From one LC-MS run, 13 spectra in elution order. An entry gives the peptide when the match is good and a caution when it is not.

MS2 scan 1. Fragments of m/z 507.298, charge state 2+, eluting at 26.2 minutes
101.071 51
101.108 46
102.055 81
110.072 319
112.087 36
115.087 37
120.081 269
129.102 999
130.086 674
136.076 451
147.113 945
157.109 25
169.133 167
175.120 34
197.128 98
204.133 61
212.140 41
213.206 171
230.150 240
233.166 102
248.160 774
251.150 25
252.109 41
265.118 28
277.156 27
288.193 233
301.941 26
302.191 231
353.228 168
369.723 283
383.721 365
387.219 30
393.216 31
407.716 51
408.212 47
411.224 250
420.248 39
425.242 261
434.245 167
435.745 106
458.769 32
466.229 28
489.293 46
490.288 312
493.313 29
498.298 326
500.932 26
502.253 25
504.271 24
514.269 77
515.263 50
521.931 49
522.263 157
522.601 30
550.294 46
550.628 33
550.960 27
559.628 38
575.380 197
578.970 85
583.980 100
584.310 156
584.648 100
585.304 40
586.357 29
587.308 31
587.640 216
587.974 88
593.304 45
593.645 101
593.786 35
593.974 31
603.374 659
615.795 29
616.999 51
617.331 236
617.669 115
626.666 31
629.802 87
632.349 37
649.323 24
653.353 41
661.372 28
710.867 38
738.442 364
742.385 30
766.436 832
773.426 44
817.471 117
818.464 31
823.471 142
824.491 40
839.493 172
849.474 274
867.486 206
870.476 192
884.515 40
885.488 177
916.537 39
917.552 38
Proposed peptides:
#1 PVRHLYTK, 99%
Backbone bonds with an ion: 7 of 7
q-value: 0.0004
Precursor neutral mass: 1012.581 Da
Annotated peaks: 147.113 (y1 +K); 248.160 (y2 +T); 411.224 (y3 +Y); 661.372 (y5 +HL); 817.471 (y6 +R); 916.537 (y7 +V); 458.769 (y7²⁺); 197.128 (b2 +PV); 353.228 (b3 +R); 490.288 (b4 +H); 603.374 (b5 +L); 302.191 (b5²⁺); 766.436 (b6 +Y); 383.721 (b6²⁺); 867.486 (b7 +T); 434.245 (b7²⁺); 129.102 (y1-H2O); 130.086 (y1-NH3); 230.150 (y2-H2O); 393.216 (y3-H2O); 849.474 (b7-H2O); 425.242 (b7-H2O²⁺); 169.133 (a2); 575.380 (a5); 738.442 (a6); 839.493 (a7); 498.298 (prec-H2O²⁺); 251.150 (int(HL)); 265.118 (int(YT)); 277.156 (int(LY)); 515.263 (int(HLYT)); 101.108 (imm(K)); 110.072 (imm(H)); 112.087 (imm(R-NH3)); 136.076 (imm(Y))

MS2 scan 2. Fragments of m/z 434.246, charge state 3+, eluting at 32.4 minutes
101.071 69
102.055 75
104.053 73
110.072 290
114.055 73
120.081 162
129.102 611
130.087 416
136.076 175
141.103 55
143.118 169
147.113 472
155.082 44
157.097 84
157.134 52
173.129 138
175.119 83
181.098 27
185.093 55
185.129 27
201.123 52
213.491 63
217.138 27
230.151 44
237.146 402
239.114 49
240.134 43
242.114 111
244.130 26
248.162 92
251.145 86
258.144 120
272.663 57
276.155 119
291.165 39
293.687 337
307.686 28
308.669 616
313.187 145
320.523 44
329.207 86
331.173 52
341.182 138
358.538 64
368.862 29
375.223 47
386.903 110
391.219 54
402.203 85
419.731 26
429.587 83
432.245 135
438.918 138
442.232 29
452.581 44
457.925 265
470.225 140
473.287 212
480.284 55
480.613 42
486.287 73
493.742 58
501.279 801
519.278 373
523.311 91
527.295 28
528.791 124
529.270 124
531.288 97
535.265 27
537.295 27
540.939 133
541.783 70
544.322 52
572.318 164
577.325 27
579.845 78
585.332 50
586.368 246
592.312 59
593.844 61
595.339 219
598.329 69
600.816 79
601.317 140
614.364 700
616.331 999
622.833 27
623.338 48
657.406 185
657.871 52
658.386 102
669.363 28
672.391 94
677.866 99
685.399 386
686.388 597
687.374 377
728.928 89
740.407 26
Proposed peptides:
#1 SSRAVIAPSGVEK, 99%
Backbone bonds with an ion: 9 of 12
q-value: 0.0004
Precursor neutral mass: 1299.716 Da
Annotated peaks: 147.113 (y1 +K); 276.155 (y2 +E); 375.223 (y3 +V); 432.245 (y4 +G); 519.278 (y5 +S); 616.331 (y6 +P); 308.669 (y6²⁺); 687.374 (y7 +A); 331.173 (b3 +SSR); 501.279 (b5 +AV); 251.145 (b5²⁺); 614.364 (b6 +I); 307.686 (b6²⁺); 685.399 (b7 +A); 129.102 (y1-H2O); 130.087 (y1-NH3); 258.144 (y2-H2O); 669.363 (y7-H2O); 473.287 (a5); 586.368 (a6); 657.406 (a7); 157.097 (int(GV)); 157.134 (int(IA-CO)); 185.093 (int(PS)); 185.129 (int(IA)); 242.114 (int(PSG)); 244.130 (int(SGV)); 341.182 (int(PSGV)); 470.225 (int(PSGVE)); 102.055 (imm(E))

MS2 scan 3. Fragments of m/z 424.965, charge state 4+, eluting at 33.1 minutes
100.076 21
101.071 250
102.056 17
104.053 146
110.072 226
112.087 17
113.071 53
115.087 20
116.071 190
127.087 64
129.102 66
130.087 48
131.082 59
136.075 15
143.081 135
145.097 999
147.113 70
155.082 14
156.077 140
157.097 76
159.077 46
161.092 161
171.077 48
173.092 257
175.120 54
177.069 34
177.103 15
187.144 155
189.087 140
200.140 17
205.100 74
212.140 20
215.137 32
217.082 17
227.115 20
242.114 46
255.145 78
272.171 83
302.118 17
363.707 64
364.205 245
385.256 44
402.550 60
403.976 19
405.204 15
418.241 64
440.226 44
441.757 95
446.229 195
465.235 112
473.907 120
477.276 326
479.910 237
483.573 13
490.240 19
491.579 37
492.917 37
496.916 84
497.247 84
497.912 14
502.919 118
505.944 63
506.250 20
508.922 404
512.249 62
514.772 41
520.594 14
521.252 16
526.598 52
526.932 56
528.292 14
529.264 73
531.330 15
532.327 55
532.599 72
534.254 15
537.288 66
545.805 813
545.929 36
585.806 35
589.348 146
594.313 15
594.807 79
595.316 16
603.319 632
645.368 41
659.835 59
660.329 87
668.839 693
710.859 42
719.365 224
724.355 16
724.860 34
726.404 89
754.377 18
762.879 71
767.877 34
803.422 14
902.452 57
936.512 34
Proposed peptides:
#1 TASTMDHARHGFLPR, 99%
Backbone bonds with an ion: 14 of 14
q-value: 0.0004
Precursor neutral mass: 1695.831 Da
Annotated peaks: 175.120 (y1 +R); 272.171 (y2 +P); 385.256 (y3 +L); 532.327 (y4 +F); 589.348 (y5 +G); 726.404 (y6 +H); 363.707 (y6²⁺); 441.757 (y7²⁺ +R); 477.276 (y8²⁺ +A); 545.805 (y9²⁺ +H); 364.205 (y9³⁺); 603.319 (y10²⁺ +D); 402.550 (y10³⁺); 668.839 (y11²⁺ +M); 446.229 (y11³⁺); 719.365 (y12²⁺ +T); 479.910 (y12³⁺); 762.879 (y13²⁺ +S); 508.922 (y13³⁺); 532.599 (y14³⁺ +A); 173.092 (b2 +TA); 255.145 (y2-NH3); 936.512 (y8-NH3); 537.288 (y9-NH3²⁺); 594.313 (y10-H2O²⁺); 594.807 (y10-NH3²⁺); 659.835 (y11-H2O²⁺); 660.329 (y11-NH3²⁺); 155.082 (b2-H2O); 242.114 (b3-H2O); 145.097 (a2); 131.082 (int(AS-CO)); 159.077 (int(AS)); 161.092 (int(ST-CO)); 171.077 (int(ST-H2O)); 189.087 (int(ST)); 104.053 (imm(M)); 110.072 (imm(H)); 112.087 (imm(R-NH3))

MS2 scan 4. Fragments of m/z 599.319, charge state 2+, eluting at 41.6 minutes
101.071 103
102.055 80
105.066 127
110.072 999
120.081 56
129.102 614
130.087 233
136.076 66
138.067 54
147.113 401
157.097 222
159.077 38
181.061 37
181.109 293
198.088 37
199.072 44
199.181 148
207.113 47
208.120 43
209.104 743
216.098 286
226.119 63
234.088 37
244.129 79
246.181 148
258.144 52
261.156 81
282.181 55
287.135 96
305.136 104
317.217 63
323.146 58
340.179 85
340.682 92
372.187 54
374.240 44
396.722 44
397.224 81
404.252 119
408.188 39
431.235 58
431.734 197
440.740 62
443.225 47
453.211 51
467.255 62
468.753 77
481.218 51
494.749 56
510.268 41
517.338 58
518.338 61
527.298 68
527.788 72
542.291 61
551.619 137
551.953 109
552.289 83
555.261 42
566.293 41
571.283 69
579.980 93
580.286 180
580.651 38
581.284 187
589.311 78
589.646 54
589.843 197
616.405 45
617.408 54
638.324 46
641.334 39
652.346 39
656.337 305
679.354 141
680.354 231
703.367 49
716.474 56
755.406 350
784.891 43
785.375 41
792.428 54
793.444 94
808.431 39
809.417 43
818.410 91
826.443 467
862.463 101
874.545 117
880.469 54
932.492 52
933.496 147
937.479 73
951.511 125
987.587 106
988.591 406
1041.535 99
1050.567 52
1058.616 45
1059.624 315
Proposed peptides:
#1 GVSQAVEH(+15.99)INK, 90%
Backbone bonds with an ion: 9 of 10
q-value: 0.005
Precursor neutral mass: 1196.623 Da
Annotated peaks: 147.113 (y1 +K); 261.156 (y2 +N); 374.240 (y3 +I); 527.298 (y4 +H(+15.99)); 656.337 (y5 +E); 755.406 (y6 +V); 826.443 (y7 +A); 1041.535 (y9 +SQ); 157.097 (b2 +GV); 244.129 (b3 +S); 372.187 (b4 +Q); 443.225 (b5 +A); 542.291 (b6 +V); 937.479 (b9 +EH(+15.99)I); 130.087 (y1-NH3); 510.268 (y4-NH3); 638.324 (y5-H2O); 808.431 (y7-H2O); 809.417 (y7-NH3); 468.753 (y8-H2O²⁺); 226.119 (b3-H2O); 129.102 (a2); 287.135 (int(SQA)); 453.211 (int(AVEH(+15.99))); 101.071 (imm(Q)); 102.055 (imm(E)); 110.072 (imm(H))

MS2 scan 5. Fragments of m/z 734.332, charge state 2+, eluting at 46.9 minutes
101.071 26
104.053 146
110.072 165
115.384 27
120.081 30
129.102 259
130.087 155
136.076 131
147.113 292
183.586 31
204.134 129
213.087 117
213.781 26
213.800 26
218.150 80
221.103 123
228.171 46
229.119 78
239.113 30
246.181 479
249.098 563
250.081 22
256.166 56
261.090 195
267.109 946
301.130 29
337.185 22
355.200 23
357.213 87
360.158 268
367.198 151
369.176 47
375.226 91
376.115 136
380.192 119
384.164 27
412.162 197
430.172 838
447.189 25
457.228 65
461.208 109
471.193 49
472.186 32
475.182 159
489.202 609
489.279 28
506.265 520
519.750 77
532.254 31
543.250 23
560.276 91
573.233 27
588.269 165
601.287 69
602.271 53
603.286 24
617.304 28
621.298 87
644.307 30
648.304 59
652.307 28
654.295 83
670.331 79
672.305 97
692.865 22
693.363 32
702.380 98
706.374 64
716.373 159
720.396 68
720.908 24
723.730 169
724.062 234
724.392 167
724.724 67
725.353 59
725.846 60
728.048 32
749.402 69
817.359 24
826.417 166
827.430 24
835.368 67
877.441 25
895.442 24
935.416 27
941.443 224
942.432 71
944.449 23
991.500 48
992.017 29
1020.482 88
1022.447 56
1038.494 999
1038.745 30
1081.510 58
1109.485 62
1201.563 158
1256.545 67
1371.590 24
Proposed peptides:
#1 EHYPN(+0.98)GVCTVYGK, 99%
Backbone bonds with an ion: 8 of 12
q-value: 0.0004
Precursor neutral mass: 1466.649 Da
Annotated peaks: 147.113 (y1 +K); 204.134 (y2 +G); 367.198 (y3 +Y); 670.331 (y6 +CTV); 826.417 (y8 +GV); 941.443 (y9 +N(+0.98)); 1038.494 (y10 +P); 519.750 (y10²⁺); 1201.563 (y11 +Y); 601.287 (y11²⁺); 267.109 (b2 +EH); 430.172 (b3 +Y); 129.102 (y1-H2O); 130.087 (y1-NH3); 652.307 (y6-H2O); 1020.482 (y10-H2O); 249.098 (b2-H2O); 412.162 (b3-H2O); 239.113 (a2); 213.087 (int(PN(+0.98))); 301.130 (int(HY)); 369.176 (int(PN(+0.98)GV)); 472.186 (int(PN(+0.98)GVC)); 573.233 (int(PN(+0.98)GVCT)); 110.072 (imm(H)); 136.076 (imm(Y))

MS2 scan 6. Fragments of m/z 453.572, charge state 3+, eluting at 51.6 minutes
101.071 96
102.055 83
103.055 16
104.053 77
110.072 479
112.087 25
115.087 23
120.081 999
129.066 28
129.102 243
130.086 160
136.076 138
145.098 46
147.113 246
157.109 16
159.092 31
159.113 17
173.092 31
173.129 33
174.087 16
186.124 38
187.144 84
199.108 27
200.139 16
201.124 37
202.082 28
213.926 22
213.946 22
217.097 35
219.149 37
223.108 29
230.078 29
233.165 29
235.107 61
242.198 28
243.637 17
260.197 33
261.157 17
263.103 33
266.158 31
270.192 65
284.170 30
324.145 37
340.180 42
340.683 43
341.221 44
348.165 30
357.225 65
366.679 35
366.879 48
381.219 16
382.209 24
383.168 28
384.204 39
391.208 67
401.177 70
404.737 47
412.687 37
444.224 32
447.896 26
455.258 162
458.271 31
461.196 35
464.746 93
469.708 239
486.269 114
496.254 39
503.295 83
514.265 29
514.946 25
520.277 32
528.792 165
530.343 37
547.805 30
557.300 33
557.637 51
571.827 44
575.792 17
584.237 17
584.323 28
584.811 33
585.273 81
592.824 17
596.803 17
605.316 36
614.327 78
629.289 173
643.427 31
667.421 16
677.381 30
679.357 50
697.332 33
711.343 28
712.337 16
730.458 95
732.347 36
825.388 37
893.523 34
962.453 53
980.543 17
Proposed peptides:
#1 FDNSYSLLRNK with an M+2 precursor, 99%
Backbone bonds with an ion: 8 of 10
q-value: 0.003
Precursor neutral mass: 1357.694 Da (M+2 peak)
Annotated peaks: 147.113 (y1 +K); 261.157 (y2 +N); 530.343 (y4 +LR); 643.427 (y5 +L); 730.458 (y6 +S); 893.523 (y7 +Y); 547.805 (y9²⁺ +NS); 605.316 (y10²⁺ +D); 263.103 (b2 +FD); 129.102 (y1-H2O); 130.086 (y1-NH3); 596.803 (y10-NH3²⁺); 235.107 (a2); 112.087 (imm(R-NH3)); 120.081 (imm(F)); 136.076 (imm(Y))

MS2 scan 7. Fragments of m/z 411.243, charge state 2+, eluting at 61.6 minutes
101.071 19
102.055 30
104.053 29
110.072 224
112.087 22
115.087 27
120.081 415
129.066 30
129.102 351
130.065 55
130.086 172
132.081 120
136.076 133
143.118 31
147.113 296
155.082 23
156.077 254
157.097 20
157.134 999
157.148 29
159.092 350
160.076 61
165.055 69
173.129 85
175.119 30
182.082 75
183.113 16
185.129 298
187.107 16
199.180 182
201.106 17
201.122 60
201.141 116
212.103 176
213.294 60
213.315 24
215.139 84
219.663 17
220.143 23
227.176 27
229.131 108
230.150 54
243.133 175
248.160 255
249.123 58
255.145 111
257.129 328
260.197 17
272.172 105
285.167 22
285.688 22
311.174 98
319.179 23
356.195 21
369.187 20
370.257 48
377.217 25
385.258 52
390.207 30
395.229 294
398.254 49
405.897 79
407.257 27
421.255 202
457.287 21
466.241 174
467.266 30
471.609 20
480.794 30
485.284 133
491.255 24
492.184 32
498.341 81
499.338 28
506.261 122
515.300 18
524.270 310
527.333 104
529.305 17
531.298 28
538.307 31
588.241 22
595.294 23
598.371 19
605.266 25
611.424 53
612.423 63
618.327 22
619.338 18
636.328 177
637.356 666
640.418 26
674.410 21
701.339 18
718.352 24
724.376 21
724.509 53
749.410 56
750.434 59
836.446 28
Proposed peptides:
#1 ALIEFTK, 99%
Backbone bonds with an ion: 6 of 6
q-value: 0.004
Precursor neutral mass: 820.471 Da
Annotated peaks: 147.113 (y1 +K); 248.160 (y2 +T); 395.229 (y3 +F); 524.270 (y4 +E); 637.356 (y5 +I); 319.179 (y5²⁺); 750.434 (y6 +L); 185.129 (b2 +AL); 129.102 (y1-H2O); 130.086 (y1-NH3); 230.150 (y2-H2O); 377.217 (y3-H2O); 506.261 (y4-H2O); 619.338 (y5-H2O); 157.134 (a2); 199.180 (int(LI-CO)); 215.139 (int(IE-CO)); 227.176 (int(LI)); 243.133 (int(IE)); 249.123 (int(FT)); 102.055 (imm(E)); 120.081 (imm(F))

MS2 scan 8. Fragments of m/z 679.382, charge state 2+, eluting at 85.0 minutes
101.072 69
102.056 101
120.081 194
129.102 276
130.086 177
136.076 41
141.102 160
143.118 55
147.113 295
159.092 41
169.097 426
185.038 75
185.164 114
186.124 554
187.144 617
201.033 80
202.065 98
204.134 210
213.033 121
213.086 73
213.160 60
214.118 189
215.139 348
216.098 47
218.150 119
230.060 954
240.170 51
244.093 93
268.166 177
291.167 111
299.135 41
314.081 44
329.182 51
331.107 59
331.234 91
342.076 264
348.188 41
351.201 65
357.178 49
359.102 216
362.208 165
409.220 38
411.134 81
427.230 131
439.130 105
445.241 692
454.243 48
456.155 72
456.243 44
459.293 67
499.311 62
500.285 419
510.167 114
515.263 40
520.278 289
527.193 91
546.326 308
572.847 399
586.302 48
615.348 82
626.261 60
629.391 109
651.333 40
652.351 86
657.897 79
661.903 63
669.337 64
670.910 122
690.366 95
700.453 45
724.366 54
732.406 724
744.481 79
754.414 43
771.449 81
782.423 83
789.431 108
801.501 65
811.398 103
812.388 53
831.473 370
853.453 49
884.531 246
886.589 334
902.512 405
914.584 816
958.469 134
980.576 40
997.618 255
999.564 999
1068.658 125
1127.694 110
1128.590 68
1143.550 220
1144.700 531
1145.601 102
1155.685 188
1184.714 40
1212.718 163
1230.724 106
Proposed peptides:
#1 VLNELVSVEDLK, 65%
Precursor neutral mass: 1356.749 Da
Annotated peaks: 147.113 (y1 +K); 690.366 (y6); 789.431 (y7 +V); 902.512 (y8 +L); 1145.601 (y10 +NE); 213.160 (b2 +VL); 456.243 (b4 +NE); 129.102 (y1-H2O); 130.086 (y1-NH3); 586.302 (y5-NH3); 185.164 (a2); 102.056 (imm(E))

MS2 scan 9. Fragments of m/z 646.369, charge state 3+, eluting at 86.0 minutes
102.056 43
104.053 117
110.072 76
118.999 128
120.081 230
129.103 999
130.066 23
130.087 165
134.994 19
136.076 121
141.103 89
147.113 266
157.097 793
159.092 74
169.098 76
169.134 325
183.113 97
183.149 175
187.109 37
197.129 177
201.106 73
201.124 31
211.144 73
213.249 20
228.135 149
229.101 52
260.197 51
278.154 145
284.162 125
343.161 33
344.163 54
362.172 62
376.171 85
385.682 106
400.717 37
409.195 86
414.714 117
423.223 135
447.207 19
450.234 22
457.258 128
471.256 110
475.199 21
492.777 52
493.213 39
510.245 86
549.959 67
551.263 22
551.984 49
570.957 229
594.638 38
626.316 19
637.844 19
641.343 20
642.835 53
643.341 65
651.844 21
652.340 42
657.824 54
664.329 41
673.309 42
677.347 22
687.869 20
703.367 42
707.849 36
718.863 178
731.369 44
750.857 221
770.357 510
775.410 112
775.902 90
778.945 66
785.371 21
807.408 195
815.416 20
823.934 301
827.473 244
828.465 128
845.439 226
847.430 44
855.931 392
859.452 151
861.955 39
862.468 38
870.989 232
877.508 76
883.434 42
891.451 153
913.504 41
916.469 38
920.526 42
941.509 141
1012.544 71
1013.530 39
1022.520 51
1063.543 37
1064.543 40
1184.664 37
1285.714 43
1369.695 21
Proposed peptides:
#1 PVSPGTITCPLRTPGSLLK, 90%
Backbone bonds with an ion: 6 of 18
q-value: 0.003
Precursor neutral mass: 1936.085 Da
Annotated peaks: 147.113 (y1 +K); 260.197 (y2 +L); 778.945 (y15²⁺); 827.473 (y16²⁺ +P); 551.984 (y16³⁺); 870.989 (y17²⁺ +S); 920.526 (y18²⁺ +V); 197.129 (b2 +PV); 284.162 (b3 +S); 129.103 (y1-H2O); 130.087 (y1-NH3); 862.468 (y17-NH3²⁺); 169.134 (a2)

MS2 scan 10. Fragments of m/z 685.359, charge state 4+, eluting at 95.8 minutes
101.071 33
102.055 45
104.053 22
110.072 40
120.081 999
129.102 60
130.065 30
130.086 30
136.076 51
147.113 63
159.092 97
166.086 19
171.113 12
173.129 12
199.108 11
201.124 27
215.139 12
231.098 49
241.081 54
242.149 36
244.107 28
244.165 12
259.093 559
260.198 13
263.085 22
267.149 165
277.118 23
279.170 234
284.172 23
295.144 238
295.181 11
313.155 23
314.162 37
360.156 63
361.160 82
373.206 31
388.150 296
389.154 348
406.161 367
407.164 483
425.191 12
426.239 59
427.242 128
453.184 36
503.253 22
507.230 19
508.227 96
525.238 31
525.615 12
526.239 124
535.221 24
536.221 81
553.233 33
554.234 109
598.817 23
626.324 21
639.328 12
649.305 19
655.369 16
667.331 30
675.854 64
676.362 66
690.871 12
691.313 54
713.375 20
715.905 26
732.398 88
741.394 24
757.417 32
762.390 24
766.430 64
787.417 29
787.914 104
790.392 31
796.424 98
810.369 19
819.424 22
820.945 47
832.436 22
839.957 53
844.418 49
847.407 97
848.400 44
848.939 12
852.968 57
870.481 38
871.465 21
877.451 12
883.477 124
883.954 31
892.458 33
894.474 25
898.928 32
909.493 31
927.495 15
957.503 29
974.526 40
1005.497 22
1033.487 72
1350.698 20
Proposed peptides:
#1 GYRDAQVGWIQIVEDLHERVPEK with an M+1 precursor, 99%
Backbone bonds with an ion: 12 of 22
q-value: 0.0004
Precursor neutral mass: 2737.407 Da (M+1 peak)
Annotated peaks: 147.113 (y1 +K); 373.206 (y3 +PE); 757.417 (y6 +ERV); 894.474 (y7 +H); 626.324 (y10²⁺ +EDL); 1350.698 (y11 +V); 675.854 (y11²⁺); 732.398 (y12²⁺ +I); 796.424 (y13²⁺ +Q); 852.968 (y14²⁺ +I); 974.526 (y16²⁺ +GW); 691.313 (b6); 790.392 (b7 +V); 847.407 (b8 +G); 1033.487 (b9 +W); 129.102 (y1-H2O); 130.086 (y1-NH3); 877.451 (y7-NH3); 667.331 (y11-NH3²⁺); 787.417 (y13-H2O²⁺); 787.914 (y13-NH3²⁺); 762.390 (a7); 1005.497 (a9); 101.071 (imm(Q)); 102.055 (imm(E)); 110.072 (imm(H)); 136.076 (imm(Y)); 159.092 (imm(W))

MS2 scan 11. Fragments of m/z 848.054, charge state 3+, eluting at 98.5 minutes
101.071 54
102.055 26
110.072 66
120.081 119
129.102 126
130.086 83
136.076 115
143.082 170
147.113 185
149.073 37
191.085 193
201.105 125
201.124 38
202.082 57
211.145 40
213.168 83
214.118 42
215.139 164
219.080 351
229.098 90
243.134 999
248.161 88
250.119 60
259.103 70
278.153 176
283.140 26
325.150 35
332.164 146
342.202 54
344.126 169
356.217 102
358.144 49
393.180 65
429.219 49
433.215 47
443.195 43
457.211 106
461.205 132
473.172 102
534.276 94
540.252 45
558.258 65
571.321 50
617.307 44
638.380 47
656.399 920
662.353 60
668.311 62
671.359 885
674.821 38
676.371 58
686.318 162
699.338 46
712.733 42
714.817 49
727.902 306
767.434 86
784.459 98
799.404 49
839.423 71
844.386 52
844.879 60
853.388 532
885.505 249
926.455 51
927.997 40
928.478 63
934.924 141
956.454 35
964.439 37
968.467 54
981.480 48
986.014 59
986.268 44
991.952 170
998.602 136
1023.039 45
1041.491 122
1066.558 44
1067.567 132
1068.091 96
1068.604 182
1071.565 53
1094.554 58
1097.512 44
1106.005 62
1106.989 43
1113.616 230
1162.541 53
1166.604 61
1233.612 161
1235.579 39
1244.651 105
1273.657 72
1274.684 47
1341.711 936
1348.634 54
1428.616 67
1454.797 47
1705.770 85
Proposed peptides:
#1 SMLEVNYPMEN(+0.98)GIVRNWDDMK, 99%
Backbone bonds with an ion: 12 of 20
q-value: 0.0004
Precursor neutral mass: 2541.140 Da
Annotated peaks: 147.113 (y1 +K); 278.153 (y2 +M); 393.180 (y3 +D); 964.439 (y7); 1233.612 (y10 +GIV); 617.307 (y10²⁺); 1348.634 (y11 +N(+0.98)); 674.821 (y11²⁺); 1705.770 (y14 +PME); 853.388 (y14²⁺); 934.924 (y15²⁺ +Y); 991.952 (y16²⁺ +N); 1041.491 (y17²⁺ +V); 1106.005 (y18²⁺ +E); 1162.541 (y19²⁺ +L); 219.080 (b2 +SM); 332.164 (b3 +L); 461.205 (b4 +E); 129.102 (y1-H2O); 130.086 (y1-NH3); 844.386 (y14-H2O²⁺); 844.879 (y14-NH3²⁺); 443.195 (b4-H2O); 191.085 (a2); 433.215 (a4); 342.202 (int(LEV)); 358.144 (int(PME)); 473.172 (int(PMEN(+0.98))); 102.055 (imm(E)); 136.076 (imm(Y))

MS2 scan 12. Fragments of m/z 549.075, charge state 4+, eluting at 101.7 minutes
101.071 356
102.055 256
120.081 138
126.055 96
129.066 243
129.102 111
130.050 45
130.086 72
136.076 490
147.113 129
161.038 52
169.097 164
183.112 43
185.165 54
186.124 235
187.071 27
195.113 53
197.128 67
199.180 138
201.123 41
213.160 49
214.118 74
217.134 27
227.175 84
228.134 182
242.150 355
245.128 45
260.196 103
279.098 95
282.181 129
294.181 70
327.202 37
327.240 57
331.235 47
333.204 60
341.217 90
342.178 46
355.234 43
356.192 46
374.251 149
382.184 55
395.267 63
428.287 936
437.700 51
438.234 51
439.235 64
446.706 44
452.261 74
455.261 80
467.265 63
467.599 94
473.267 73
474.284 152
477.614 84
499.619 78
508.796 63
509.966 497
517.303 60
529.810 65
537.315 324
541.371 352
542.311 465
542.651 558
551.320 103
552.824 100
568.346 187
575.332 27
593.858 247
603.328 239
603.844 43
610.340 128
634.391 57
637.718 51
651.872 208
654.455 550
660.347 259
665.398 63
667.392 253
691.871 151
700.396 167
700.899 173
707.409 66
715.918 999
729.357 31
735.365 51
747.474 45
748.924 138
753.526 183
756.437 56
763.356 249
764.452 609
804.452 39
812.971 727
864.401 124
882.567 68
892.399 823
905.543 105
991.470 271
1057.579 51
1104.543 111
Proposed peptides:
#1 GALINVPPPFLGLPRFEARK with an M+1 precursor, 99%
Backbone bonds with an ion: 12 of 19
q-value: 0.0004
Precursor neutral mass: 2192.271 Da (M+1 peak)
Annotated peaks: 147.113 (y1 +K); 374.251 (y3 +AR); 452.261 (y7²⁺); 537.315 (y9²⁺ +GL); 593.858 (y10²⁺ +L); 667.392 (y11²⁺ +F); 715.918 (y12²⁺ +P); 477.614 (y12³⁺); 764.452 (y13²⁺ +P); 509.966 (y13³⁺); 812.971 (y14²⁺ +P); 542.311 (y14³⁺); 129.066 (b2 +GA); 242.150 (b3 +L); 355.234 (b4 +I); 568.346 (b6 +NV); 665.398 (b7 +P); 129.102 (y1-H2O); 130.086 (y1-NH3); 707.409 (y12-NH3²⁺); 804.452 (y14-NH3²⁺); 551.320 (b6-NH3); 101.071 (a2); 327.240 (a4); 294.181 (int(VPP)); 327.202 (int(INV)); 341.217 (int(LIN)); 439.235 (int(PPPF)); 102.055 (imm(E)); 120.081 (imm(F)); 542.651 (y14³⁺ M+1)

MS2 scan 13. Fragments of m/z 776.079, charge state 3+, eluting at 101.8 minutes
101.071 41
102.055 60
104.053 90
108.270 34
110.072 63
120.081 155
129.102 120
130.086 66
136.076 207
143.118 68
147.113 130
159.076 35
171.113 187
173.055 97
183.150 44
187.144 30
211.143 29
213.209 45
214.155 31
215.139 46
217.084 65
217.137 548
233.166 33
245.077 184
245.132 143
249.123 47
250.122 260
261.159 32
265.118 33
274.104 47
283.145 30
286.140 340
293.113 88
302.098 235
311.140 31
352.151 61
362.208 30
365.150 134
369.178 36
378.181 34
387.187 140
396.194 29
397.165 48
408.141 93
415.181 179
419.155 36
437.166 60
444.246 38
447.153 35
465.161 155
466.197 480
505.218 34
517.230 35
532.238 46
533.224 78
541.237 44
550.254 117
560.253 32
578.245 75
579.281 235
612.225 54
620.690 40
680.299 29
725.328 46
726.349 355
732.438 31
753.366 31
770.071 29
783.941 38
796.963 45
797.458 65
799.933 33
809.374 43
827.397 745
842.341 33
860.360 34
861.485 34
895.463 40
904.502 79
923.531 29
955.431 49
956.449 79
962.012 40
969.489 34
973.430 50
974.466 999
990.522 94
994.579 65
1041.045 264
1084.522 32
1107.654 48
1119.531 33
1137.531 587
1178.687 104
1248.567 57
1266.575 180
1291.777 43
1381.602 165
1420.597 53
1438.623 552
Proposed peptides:
#1 MITGDSQETAIAIASRLGLYSK with an M+1 precursor, 99%
Backbone bonds with an ion: 12 of 21
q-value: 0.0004
Precursor neutral mass: 2325.215 Da (M+1 peak)
Annotated peaks: 147.113 (y1 +K); 923.531 (y8); 994.579 (y9 +A); 1107.654 (y10 +I); 1178.687 (y11 +A); 1291.777 (y12 +I); 732.438 (y14²⁺ +TA); 796.963 (y15²⁺ +E); 904.502 (y17²⁺ +SQ); 962.012 (y18²⁺ +D); 990.522 (y19²⁺ +G); 1041.045 (y20²⁺ +T); 245.132 (b2 +MI); 129.102 (y1-H2O); 130.086 (y1-NH3); 217.137 (a2); 770.071 (prec-NH3³⁺); 101.071 (imm(Q)); 102.055 (imm(E)); 104.053 (imm(M)); 136.076 (imm(Y)); 797.458 (y15²⁺ M+1)

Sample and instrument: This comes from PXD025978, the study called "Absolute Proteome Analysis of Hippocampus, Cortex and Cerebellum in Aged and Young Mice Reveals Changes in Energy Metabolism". Sample species: Mus musculus. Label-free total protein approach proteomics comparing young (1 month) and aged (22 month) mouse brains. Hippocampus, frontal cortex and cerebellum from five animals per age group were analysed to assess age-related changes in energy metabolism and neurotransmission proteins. Sample conditions: strain: C57BL/10J; extract: SDS lysate, MED FASP LysC and trypsin digest. Digestion was done with trypsin. The measurements used Q Exactive HF as the mass spectrometer and HCD for fragmentation.